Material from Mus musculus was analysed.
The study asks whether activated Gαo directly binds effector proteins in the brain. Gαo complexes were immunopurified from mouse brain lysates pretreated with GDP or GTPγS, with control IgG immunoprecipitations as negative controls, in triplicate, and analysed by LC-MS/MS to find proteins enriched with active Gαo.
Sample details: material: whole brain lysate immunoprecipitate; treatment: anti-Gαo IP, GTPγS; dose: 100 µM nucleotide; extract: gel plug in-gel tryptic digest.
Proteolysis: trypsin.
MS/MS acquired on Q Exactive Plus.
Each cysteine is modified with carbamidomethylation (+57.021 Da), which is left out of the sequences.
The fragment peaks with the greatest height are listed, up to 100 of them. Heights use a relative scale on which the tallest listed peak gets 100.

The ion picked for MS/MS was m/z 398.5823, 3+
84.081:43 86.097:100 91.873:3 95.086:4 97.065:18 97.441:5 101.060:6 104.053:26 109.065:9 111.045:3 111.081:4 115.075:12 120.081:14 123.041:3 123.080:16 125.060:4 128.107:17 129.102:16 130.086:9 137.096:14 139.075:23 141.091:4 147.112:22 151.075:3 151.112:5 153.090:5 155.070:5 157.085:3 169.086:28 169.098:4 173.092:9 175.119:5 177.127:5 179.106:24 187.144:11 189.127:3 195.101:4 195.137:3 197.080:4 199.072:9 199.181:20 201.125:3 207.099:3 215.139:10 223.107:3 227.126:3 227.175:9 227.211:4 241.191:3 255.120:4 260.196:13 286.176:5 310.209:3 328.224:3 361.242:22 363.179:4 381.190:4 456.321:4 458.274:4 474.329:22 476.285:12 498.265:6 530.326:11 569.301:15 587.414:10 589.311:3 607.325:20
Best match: KFLSMLLTLK (firm, 99%)
Elemental formula: C57H100N12O13S; Monoisotopic mass: 1192.7254 Da; Error: -0.2 ppm; Bonds covered: 6 of 9; Source protein: Long-chain-fatty-acid--CoA ligase ACSBG1 (Acsbg1, Q99PU5); Location: 602-611; Taxon: Mus musculus; Observed mass: 1192.725 Da; Order not shown by the fragments: K1-S4
Peaks accounted for: 84.081 immonium K-NH3, 86.097 immonium L/I, 104.053 immonium M, 120.081 immonium F, 129.102 y1-H2O, 130.086 y1-NH3, 147.112 y1, 260.196 y2, 310.209 int(LLT-H2O), 328.224 int(LLT), 361.242 y3, 456.321 y4-H2O, 458.274 b4-H2O, 474.329 y4, 476.285 b4, 587.414 y5, 589.311 b5-H2O, 607.325 b5